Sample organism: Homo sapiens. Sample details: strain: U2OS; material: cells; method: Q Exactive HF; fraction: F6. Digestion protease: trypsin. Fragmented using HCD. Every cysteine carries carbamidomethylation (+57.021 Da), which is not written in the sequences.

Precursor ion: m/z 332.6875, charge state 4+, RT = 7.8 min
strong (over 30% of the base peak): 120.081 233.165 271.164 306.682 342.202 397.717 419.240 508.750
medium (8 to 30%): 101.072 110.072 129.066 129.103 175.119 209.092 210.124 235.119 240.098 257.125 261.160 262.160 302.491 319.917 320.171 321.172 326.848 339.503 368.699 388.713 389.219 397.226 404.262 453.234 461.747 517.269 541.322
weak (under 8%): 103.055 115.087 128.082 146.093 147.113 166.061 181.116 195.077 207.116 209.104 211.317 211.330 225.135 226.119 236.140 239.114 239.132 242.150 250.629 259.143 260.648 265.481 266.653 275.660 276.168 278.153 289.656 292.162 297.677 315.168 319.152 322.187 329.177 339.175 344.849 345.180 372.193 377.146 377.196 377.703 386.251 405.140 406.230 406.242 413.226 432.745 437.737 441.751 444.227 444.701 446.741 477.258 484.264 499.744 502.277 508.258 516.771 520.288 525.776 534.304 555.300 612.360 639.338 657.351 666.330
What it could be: {"FLQQQAAHTRK": 0.99}
Elemental formula: C58H94N20O16; Monoisotopic mass: 1326.7157 Da; Precursor error: +3.9 ppm; From protein: Zinc finger protein 256 (ZNF256, Q9Y2P7); Neutral mass: 1326.721 Da
Fragment assignments:
m/z 120.081: immonium F
m/z 342.202: y6++
m/z 233.165: a2
m/z 397.717: y7-NH3++
m/z 271.164: y4++
m/z 306.682: y5++
m/z 404.262: y3
m/z 101.072: immonium Q
m/z 129.103: y1-H2O
m/z 261.160: b2
m/z 110.072: immonium H
m/z 541.322: y4
m/z 389.219: b3
m/z 262.160: y4-H2O++
m/z 461.747: y8-NH3++
m/z 257.125: internal QQ
m/z 397.226: y7-H2O++
m/z 297.677: y5-H2O++
m/z 612.360: y5
m/z 372.193: b3-NH3
m/z 525.776: y9-NH3++
m/z 406.230: y7++
m/z 147.113: y1
m/z 239.114: internal HT
m/z 209.104: internal AH
m/z 242.150: internal LQ
m/z 386.251: y3-H2O
Likely interfering peptide: NKPHTPFR, charge 3, m/z 332.85; its peaks: y1 175.119, y2 322.187, y3 419.240, b4 477.258, y4 520.288, y5 657.351